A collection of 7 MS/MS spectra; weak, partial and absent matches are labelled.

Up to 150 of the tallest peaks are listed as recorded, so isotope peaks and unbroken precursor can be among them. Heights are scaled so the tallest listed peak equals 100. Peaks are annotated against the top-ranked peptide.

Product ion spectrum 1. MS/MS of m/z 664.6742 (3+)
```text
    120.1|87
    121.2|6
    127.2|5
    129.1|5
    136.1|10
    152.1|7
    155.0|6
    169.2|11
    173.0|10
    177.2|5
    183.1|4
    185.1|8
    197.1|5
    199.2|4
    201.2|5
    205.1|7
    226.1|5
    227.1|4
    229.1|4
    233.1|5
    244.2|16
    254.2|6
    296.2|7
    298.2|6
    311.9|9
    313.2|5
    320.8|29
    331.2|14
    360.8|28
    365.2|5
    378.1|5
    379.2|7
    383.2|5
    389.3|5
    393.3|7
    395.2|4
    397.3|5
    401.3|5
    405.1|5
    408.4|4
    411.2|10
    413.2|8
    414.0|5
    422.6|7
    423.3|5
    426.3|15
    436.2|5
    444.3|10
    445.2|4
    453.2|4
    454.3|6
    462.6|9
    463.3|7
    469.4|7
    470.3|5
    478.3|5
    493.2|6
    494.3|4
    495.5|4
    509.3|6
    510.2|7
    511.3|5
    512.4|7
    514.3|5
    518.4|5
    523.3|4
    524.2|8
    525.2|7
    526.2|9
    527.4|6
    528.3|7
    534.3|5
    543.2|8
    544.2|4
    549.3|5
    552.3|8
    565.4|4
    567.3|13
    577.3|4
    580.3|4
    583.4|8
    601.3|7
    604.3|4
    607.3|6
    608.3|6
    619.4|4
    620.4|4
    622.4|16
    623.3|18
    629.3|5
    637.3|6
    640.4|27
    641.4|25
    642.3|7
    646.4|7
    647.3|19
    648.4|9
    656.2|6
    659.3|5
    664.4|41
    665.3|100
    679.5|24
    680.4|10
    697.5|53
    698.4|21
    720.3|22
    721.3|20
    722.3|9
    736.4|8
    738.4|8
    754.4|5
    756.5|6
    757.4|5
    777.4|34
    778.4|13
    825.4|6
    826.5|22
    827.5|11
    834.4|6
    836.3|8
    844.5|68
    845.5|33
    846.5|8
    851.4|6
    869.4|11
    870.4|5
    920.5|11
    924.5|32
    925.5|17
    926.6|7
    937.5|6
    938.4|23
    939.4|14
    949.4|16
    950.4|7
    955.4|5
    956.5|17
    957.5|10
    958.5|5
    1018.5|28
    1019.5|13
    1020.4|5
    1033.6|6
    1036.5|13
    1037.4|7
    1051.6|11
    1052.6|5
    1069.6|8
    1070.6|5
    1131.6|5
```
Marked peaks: 244.2 [y_2 +PK] | 411.2 [y_3 +S(ph)] | 524.2 [y_4 +L] | 623.3 [y_5 +V] | 720.3 [y_6 +P] | 360.8 [y_6^2] | 777.4 [y_7 +G] | 924.5 [y_8 +F] | 298.2 [b_3 +LPS] | 640.4 [b_6 +IND] | 320.8 [b_6^2] | 955.4 [b_9 +LDS] | 129.1 [y_1-18] | 426.3 [y_4-98] | 679.5 [y_7-98] | 826.5 [y_8-98] | 736.4 [b_7-17] | 851.4 [b_8-17] | 469.4 [b_9-18^2] | 183.1 [a_2] | 622.4 [y_6-98 or b_6-18] | 120.1 [imm. F] | 680.4 [y_7-98 M+1] | 778.4 [y_7 M+1] | 827.5 [y_8-98 M+1] | 925.5 [y_8 M+1]
Peptide matches:
#1 LPSINDLDSIFGPVLS(ph)PK	85%
#2 LPS(ph)INDLDSIFGPVLSPK	10%
Protein's organism: Homo sapiens

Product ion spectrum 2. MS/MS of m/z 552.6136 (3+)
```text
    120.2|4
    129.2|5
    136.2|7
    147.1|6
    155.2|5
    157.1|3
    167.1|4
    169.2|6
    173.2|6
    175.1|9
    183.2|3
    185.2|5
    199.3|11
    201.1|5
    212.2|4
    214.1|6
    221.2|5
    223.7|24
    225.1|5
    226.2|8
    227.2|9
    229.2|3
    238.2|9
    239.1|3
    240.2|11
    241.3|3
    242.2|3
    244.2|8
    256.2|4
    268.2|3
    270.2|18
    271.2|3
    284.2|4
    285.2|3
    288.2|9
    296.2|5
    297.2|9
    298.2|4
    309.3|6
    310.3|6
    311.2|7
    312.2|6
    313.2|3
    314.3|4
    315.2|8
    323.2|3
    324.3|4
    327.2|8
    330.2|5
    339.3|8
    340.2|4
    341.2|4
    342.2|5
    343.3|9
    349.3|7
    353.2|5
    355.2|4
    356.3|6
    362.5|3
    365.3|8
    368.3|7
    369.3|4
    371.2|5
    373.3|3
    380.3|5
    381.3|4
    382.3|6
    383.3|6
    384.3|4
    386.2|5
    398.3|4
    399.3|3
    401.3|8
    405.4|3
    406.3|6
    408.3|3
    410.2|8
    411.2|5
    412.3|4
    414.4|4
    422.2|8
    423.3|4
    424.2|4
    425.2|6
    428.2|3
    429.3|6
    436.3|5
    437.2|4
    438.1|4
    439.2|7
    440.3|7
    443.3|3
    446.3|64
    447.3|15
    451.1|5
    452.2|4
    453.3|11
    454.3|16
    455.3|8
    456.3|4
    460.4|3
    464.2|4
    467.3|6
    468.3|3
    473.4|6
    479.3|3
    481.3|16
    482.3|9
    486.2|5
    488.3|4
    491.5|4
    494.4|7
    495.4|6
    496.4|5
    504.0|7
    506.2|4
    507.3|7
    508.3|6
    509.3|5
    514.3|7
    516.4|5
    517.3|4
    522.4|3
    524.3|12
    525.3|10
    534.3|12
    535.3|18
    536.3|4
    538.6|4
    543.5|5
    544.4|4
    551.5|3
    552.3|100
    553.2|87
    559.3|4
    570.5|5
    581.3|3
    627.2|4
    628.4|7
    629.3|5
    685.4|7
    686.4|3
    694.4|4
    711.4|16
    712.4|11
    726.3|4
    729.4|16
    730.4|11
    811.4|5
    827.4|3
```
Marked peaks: 349.3 [y_3 +SSR] | 446.3 [y_4 +P] | 223.7 [y_4^2] | 559.3 [y_5 +I] | 726.3 [y_6 +S(ph)] | 827.4 [y_7 +T] | 288.2 [b_3 +SSL] | 401.3 [b_4 +L] | 244.2 [y_2-18] | 729.4 [y_7-98] | 270.2 [b_3-18] | 383.3 [b_4-18] | 147.1 [a_2] | 175.1 [y_1 or b_2] | 447.3 [y_4 M+1]
Peptide matches:
#1 SSLLLDTVTS(ph)IPSSR	50%
#2 SSLLLDTVT(ph)SIPSSR	45%
Protein's organism: Homo sapiens

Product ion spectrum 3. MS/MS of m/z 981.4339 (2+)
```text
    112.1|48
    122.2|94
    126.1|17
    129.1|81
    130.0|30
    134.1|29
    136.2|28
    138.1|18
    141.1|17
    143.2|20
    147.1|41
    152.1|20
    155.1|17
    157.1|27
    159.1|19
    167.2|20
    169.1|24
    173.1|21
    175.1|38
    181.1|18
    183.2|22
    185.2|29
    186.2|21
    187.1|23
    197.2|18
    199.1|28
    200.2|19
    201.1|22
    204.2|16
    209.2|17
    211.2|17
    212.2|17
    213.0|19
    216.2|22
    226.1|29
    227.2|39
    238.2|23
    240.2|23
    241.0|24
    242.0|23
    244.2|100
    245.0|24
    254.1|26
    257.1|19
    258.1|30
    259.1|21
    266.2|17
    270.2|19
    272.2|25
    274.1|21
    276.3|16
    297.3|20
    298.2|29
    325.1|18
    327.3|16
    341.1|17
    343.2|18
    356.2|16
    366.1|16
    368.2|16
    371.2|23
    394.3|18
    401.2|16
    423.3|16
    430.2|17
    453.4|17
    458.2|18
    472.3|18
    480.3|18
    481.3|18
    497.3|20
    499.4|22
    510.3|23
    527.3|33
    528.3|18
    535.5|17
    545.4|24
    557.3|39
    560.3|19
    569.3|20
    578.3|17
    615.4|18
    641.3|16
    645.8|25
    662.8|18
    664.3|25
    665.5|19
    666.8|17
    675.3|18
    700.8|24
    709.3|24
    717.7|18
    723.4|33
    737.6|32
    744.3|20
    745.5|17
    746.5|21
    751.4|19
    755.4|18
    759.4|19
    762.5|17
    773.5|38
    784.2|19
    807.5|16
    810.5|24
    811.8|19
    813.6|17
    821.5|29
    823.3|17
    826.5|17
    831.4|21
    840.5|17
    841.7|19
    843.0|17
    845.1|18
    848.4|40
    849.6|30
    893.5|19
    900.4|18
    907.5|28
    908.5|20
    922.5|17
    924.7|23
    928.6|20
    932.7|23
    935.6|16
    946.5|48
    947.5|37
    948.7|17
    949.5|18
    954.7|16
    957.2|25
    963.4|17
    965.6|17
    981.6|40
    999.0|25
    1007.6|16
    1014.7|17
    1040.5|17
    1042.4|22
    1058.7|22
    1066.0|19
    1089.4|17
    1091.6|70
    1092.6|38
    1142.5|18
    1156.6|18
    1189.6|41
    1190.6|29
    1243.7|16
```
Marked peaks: 147.1 [y_1 +K] | 244.2 [y_2 +P] | 557.3 [y_5 +PTD] | 821.5 [y_7 +PS(ph)] | 1189.6 [y_11] | 773.5 [b_8] | 129.1 [y_1-18] | 723.4 [y_7-98] | 810.5 [y_8-98] | 907.5 [y_9-98] | 1091.6 [y_11-98] | 187.1 [b_2-18] | 371.2 [b_4-18] | 458.2 [b_5-18] | 755.4 [b_8-18] | 1190.6 [y_11 M+1]
Peptide matches:
#1 M(ox)GPSSSPIPSPSPS(ph)PTDPK	90%
Protein's organism: Homo sapiens

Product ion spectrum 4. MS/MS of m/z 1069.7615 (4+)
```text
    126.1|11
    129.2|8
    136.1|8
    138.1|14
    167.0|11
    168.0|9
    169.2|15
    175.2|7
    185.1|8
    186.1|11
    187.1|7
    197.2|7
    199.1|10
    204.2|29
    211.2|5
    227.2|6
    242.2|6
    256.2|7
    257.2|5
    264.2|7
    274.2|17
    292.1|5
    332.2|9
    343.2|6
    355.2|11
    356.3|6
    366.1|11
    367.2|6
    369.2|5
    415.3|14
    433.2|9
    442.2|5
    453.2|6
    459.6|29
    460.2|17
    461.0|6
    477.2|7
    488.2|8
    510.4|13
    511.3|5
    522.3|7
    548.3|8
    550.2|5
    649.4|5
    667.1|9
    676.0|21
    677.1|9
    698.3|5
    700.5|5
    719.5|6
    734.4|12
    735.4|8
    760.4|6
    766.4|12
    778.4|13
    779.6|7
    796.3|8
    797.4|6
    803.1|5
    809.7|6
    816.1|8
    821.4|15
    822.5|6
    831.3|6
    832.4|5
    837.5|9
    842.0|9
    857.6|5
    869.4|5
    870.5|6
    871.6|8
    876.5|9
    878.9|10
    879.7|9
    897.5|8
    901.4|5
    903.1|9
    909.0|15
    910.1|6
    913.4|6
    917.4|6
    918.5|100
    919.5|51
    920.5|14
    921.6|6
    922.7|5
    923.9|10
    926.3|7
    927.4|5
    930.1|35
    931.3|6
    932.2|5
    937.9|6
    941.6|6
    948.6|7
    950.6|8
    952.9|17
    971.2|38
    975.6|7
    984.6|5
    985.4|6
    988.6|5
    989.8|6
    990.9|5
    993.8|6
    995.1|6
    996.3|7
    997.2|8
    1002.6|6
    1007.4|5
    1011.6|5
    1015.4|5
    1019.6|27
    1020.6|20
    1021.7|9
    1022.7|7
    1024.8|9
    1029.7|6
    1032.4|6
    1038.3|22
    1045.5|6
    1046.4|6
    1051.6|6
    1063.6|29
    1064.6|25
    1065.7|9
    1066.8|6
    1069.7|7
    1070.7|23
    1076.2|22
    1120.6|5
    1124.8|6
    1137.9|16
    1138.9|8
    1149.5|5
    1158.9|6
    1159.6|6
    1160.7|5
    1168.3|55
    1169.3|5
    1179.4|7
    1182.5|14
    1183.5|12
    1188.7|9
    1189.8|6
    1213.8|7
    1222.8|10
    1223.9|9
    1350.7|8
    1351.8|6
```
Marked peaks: 175.2 [y_1 +R] | 477.2 [y_5] | 548.3 [y_6 +A] | 734.4 [y_8 +GE] | 821.4 [y_9 +S] | 918.5 [y_10 +P] | 1019.6 [y_11 +T] | 510.4 [y_11^2] | 1182.5 [y_12 +Y] | 1350.7 [y_14 +PA] | 676.0 [y_14^2] | 227.2 [b_2 +LL] | 355.2 [b_3 +Q] | 948.6 [b_8] | 1063.6 [b_9 +D] | 1024.8 [b_19^2] | 1137.9 [b_21^2 +PE] | 901.4 [y_10-17] | 1222.8 [b_23-98^2] | 1168.3 [b_34-98^3] | 199.1 [a_2] | 136.1 [imm. Y] | 735.4 [y_8 M+1] | 822.5 [y_9 M+1] | 919.5 [y_10 M+1] | 1020.6 [y_11 M+1] | 1183.5 [y_12 M+1] | 1351.8 [y_14 M+1]
Peptide matches:
#1 LLQLTLEHDPHDTLGHGLGPETS(ph)PLSSPAYTPSGEAGSSAR	45%
#2 LLQLTLEHDPHDTLGHGLGPETSPLSS(ph)PAYTPSGEAGSSAR	30%
#3 LLQLTLEHDPHDTLGHGLGPET(ph)SPLSSPAYTPSGEAGSSAR	10%
#4 LLQLTLEHDPHDTLGHGLGPETSPLS(ph)SPAYTPSGEAGSSAR	10%
Protein's organism: Homo sapiens

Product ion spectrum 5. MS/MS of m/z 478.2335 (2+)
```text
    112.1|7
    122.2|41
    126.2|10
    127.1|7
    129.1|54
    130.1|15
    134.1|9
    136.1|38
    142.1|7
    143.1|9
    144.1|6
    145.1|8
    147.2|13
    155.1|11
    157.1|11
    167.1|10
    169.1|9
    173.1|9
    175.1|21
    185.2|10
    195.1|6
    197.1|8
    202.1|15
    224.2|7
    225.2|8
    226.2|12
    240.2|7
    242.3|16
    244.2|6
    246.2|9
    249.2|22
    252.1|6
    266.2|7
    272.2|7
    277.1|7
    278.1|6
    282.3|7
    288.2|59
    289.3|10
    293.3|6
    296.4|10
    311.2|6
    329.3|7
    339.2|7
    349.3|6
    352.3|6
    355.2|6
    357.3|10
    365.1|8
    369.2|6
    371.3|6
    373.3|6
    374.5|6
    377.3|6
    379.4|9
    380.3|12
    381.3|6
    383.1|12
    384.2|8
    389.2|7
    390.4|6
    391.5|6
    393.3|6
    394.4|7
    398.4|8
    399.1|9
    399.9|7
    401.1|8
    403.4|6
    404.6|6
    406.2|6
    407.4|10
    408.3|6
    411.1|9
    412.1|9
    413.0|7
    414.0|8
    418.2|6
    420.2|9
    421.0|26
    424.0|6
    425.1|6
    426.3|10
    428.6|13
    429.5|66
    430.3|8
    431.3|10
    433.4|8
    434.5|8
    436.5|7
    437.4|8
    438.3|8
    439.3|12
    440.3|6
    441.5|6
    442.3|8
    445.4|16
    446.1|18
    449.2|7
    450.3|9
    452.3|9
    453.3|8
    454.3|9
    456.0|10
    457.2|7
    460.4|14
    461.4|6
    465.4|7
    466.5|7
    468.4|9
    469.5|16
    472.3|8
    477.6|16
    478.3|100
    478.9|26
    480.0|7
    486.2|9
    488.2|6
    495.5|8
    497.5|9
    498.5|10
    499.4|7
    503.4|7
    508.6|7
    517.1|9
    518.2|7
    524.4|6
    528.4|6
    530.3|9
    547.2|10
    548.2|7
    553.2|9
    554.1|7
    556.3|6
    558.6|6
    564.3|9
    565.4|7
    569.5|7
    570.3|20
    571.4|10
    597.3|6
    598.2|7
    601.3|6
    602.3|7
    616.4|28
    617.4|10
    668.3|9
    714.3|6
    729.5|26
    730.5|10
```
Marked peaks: 175.1 [y_1 +R] | 288.2 [y_2 +L] | 403.4 [y_3 +D] | 460.4 [y_4 +G] | 547.2 [y_5 +S] | 714.3 [y_6 +S(ph)] | 242.3 [b_2 +KL] | 553.2 [b_5 +S(ph)SG] | 668.3 [b_6 +D] | 616.4 [y_6-98] | 729.5 [y_7-98] | 225.2 [b_2-17] | 311.2 [b_3-98] | 570.3 [b_6-98] | 429.5 [p-98^2] | 469.5 [p-18^2] | 617.4 [y_6-98 M+1] | 730.5 [y_7-98 M+1]
Peptide matches:
#1 KLS(ph)SGDLR	65%
#2 KLSS(ph)GDLR	30%
Protein's organism: Homo sapiens

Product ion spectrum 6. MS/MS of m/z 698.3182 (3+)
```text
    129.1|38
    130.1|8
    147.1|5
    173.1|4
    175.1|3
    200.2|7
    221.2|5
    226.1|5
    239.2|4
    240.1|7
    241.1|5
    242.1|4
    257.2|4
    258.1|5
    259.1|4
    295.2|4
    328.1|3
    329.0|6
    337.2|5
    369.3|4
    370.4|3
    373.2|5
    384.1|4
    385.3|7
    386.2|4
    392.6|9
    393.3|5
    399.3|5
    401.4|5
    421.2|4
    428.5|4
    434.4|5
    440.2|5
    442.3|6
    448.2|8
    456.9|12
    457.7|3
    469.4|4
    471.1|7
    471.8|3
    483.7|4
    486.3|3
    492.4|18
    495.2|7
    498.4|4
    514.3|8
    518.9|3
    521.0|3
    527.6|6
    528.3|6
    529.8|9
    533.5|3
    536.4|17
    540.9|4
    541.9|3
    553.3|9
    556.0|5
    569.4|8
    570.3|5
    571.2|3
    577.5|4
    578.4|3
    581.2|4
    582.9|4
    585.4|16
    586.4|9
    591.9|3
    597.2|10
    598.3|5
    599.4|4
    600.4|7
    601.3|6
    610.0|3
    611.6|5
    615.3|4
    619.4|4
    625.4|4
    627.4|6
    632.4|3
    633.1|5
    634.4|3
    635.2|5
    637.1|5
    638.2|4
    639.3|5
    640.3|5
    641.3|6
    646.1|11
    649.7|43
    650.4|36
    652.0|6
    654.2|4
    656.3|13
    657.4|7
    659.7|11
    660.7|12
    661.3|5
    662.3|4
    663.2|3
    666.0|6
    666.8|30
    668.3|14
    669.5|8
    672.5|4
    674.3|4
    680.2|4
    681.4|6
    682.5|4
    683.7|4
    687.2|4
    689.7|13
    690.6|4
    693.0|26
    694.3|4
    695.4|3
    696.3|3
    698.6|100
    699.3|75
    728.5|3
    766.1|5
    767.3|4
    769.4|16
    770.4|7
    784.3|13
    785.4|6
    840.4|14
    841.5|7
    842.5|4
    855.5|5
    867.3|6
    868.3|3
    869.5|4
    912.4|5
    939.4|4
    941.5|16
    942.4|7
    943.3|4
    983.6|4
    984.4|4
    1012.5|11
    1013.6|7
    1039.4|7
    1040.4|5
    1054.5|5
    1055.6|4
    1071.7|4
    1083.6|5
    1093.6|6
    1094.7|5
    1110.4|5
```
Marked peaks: 175.1 [y_1 +R] | 399.3 [y_3 +HS] | 528.3 [y_4 +E] | 867.3 [y_7 +TAS(ph)] | 1039.4 [y_9 +TA] | 1110.4 [y_10 +A] | 556.0 [y_10^2] | 257.2 [b_2 +KQ] | 129.1 [b_2^2] | 514.3 [b_4 +QE] | 585.4 [b_5 +A] | 656.3 [b_6 +A] | 784.3 [b_7 +Q] | 912.4 [b_8 +Q] | 492.4 [b_9^2 +A] | 1054.5 [b_10 +A] | 597.2 [y_5-98] | 668.3 [y_6-98] | 769.4 [y_7-98] | 840.4 [y_8-98] | 518.9 [b_10-18^2] | 486.3 [a_4] | 657.4 [b_6 M+1] | 770.4 [y_7-98 M+1] | 785.4 [b_7 M+1] | 841.5 [y_8-98 M+1] | 868.3 [y_7 M+1] | 1040.4 [y_9 M+1] | 1055.6 [b_10 M+1]
Peptide matches:
#1 KQQEAAQQAATATAS(ph)EHSR	98%
Protein's organism: Homo sapiens

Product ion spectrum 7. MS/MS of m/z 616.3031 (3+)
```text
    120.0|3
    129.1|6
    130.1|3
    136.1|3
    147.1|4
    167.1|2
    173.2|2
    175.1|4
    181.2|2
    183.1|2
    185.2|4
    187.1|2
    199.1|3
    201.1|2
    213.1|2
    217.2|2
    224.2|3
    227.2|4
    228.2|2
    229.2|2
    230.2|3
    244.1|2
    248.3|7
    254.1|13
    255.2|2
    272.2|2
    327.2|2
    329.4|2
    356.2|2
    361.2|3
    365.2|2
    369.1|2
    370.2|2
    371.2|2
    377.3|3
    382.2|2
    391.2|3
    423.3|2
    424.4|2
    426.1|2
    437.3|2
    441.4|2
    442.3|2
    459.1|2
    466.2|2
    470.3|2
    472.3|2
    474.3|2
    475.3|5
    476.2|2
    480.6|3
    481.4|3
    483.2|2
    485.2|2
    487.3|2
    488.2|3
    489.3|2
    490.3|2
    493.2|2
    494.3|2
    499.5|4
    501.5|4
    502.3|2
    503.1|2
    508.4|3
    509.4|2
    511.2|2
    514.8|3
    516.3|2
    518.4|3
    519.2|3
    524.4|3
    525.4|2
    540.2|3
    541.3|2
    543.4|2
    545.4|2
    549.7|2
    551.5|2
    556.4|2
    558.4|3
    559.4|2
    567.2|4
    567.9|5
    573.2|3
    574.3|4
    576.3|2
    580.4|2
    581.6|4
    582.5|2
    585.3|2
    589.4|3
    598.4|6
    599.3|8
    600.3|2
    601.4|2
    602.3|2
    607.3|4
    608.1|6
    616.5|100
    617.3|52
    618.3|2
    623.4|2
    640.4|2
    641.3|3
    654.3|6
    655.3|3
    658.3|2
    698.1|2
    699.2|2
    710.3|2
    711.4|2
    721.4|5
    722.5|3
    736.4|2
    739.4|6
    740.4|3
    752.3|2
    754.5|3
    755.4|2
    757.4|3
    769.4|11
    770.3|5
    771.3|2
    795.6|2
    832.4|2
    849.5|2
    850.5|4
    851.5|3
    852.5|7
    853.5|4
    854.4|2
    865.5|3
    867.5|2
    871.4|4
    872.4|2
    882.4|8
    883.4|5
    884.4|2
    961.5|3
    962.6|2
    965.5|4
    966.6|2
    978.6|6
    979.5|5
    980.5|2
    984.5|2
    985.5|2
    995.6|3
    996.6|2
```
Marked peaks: 175.1 [y_1 +R] | 377.3 [y_3 +SD] | 540.2 [y_4 +Y] | 654.3 [y_5 +N] | 769.4 [y_6 +D] | 882.4 [y_7 +L] | 640.4 [b_6] | 739.4 [b_7 +V] | 852.5 [b_8 +L] | 965.5 [b_9 +L] | 641.3 [b_7-98] | 136.1 [imm. Y] | 655.3 [y_5 M+1] | 740.4 [b_7 M+1] | 770.3 [y_6 M+1] | 853.5 [b_8 M+1] | 883.4 [y_7 M+1] | 966.6 [b_9 M+1]
Peptide matches:
#1 KVTS(ph)SGVLLLDNYSDR	40%
#2 KVT(ph)SSGVLLLDNYSDR	35%
#3 KVTSS(ph)GVLLLDNYSDR	25%

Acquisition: The sample comes from Homo sapiens. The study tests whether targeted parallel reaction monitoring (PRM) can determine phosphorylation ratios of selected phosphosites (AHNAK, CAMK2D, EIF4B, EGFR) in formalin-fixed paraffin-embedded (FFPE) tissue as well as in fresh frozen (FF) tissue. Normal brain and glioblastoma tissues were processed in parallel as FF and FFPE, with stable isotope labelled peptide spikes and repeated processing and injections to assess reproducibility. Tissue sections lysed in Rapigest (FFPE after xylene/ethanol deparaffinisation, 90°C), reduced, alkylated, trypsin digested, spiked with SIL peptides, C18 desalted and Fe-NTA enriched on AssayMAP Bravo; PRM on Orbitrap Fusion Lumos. Acquisition was done on Orbitrap Fusion Lumos. Fragment masses are of low resolution, good to about 0.5 m/z.